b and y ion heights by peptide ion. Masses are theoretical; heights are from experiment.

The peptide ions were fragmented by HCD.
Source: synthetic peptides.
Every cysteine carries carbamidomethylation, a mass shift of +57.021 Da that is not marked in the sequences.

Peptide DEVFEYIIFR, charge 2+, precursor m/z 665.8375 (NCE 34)
175.119;1877 [y1],
245.077;9730 [b2],
322.187;1089 [y2],
344.145;1805 [b3],
435.271;1617 [y3],
491.214;220 [b4],
548.355;1349 [y4],
620.256;97 [b5],
711.419;4655 [y5],
840.461;5014 [y6],
987.530;9999 [y7],
1086.598;2673 [y8]

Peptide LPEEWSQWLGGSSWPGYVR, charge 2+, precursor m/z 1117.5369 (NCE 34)
175.119;3015 [y1],
211.144;1510 [b2],
274.187;483 [y2],
340.187;1273 [b3],
437.251;456 [y3],
469.229;1992 [b4],
591.325;6127 [y5],
655.309;731 [b5],
777.404;959 [y6],
864.436;797 [y7],
870.399;551 [b7],
951.468;2563 [y8],
1008.490;2025 [y9],
1056.479;744 [b8],
1065.511;9999 [y10],
1178.595;5995 [y11],
1364.675;4714 [y12],
1492.733;2053 [y13],
1579.765;3371 [y14],
1765.844;1055 [y15]

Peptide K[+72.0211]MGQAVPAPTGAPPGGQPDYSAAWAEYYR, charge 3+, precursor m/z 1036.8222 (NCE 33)
175.119;1279 [y1],
332.164;623 [b2],
338.182;598 [y2],
389.185;355 [b3],
428.223;181 [b8^2],
501.246;1158 [y3],
517.244;799 [b4],
527.273;305 [b10^2],
588.281;1395 [b5],
630.288;826 [y4],
687.349;2106 [b6],
688.356;975 [b14^2],
701.325;1993 [y5],
746.331;228 [y12^2],
855.439;758 [b8],
887.405;2081 [y6],
915.446;233 [b19^2],
915.908;846 [y16^2],
958.442;1417 [y7],
964.434;9999 [y17^2],
1029.479;1388 [y8],
1116.511;2221 [y9],
1181.598;1121 [b12],
1279.574;2422 [y10],
1394.601;835 [y11],
1491.654;5219 [y12],
1676.734;307 [y14],
1733.755;400 [y15],
1830.808;1003 [y16],
1927.861;779 [y17]

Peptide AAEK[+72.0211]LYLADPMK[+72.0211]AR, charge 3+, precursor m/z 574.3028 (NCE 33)
143.081;321 [b2],
175.119;1391 [y1],
223.640;55 [y3^2],
246.156;586 [y2],
272.124;218 [b3],
293.166;74 [b5^2],
337.686;4267 [y5^2],
374.697;55 [b6^2],
395.200;276 [y6^2],
446.272;1764 [y3],
472.240;1277 [b4],
577.313;2744 [y4],
585.324;1614 [b5],
625.334;161 [y10^2],
674.365;9999 [y5],
748.388;1881 [b6],
789.392;1926 [y6],
825.432;169 [y13^2],
860.429;1406 [y7],
932.509;108 [b8],
973.514;309 [y8],
1136.577;91 [y9]

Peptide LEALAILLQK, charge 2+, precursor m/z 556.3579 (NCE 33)
147.113;887 [y1],
243.134;9999 [b2],
275.171;2175 [y2],
314.171;6093 [b3],
388.255;3081 [y3],
498.292;663 [b5],
501.340;2866 [y4],
611.376;749 [b6],
614.424;2306 [y5],
685.461;5263 [y6],
724.460;296 [b7],
798.545;2668 [y7],
869.582;8144 [y8],
998.624;1897 [y9]

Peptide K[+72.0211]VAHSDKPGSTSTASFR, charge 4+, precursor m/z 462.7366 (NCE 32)
175.119;2280 [y1],
205.113;352 [y3^2],
254.648;1553 [b4^2],
291.156;648 [y5^2],
298.164;97 [b5^2],
300.192;1185 [b2],
322.187;2115 [y2],
355.677;451 [b6^2],
371.229;862 [b3],
394.203;388 [b11^3],
409.219;9838 [y3],
419.725;34 [b7^2],
428.712;48 [y8^2],
468.251;59 [b8^2],
480.257;9999 [y4],
493.239;428 [y14^3],
496.762;198 [b9^2],
508.288;899 [b4],
509.586;127 [b15^3],
516.918;290 [y15^3],
540.278;50 [b10^2],
549.941;392 [y16^3],
569.796;368 [y11^2],
581.304;3330 [y5],
590.801;559 [b11^2],
595.320;330 [b5],
627.310;234 [y12^2],
634.318;669 [b12^2],
668.336;2234 [y6],
670.826;621 [y13^2],
684.841;779 [b13^2],
710.347;1300 [b6],
720.360;285 [b14^2],
769.384;304 [y7],
838.442;508 [b7],
856.416;92 [y8],
913.437;165 [y9],
1010.490;108 [y10],
1079.548;38 [b10]

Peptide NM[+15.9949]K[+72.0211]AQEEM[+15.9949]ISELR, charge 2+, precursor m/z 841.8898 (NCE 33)
175.119;6640 [y1],
262.086;9999 [b2],
288.203;3286 [y2],
462.202;6337 [b3],
504.278;6176 [y4],
533.239;2201 [b4],
764.397;1496 [y6],
893.440;3147 [y7],
1022.482;3816 [y8],
1150.541;7133 [y9],
1221.578;6103 [y10],
1421.694;2323 [y11]

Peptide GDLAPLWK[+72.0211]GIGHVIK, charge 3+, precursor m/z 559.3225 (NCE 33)
147.113;2522 [y1],
173.056;1942 [b2],
260.197;2812 [y2],
277.176;144 [y5^2],
286.140;9872 [b3],
357.177;1406 [b4],
359.265;1193 [y3],
362.229;123 [y7^2],
462.287;731 [y8^2],
496.324;1039 [y4],
553.346;3610 [y5],
555.327;3237 [y9^2],
611.869;1483 [y10^2],
660.395;9999 [y11^2],
666.430;1082 [y6],
695.914;2173 [y12^2],
723.451;9794 [y7],
923.567;6835 [y8],
1109.647;7323 [y9],
1222.731;1936 [y10],
1319.783;479 [y11]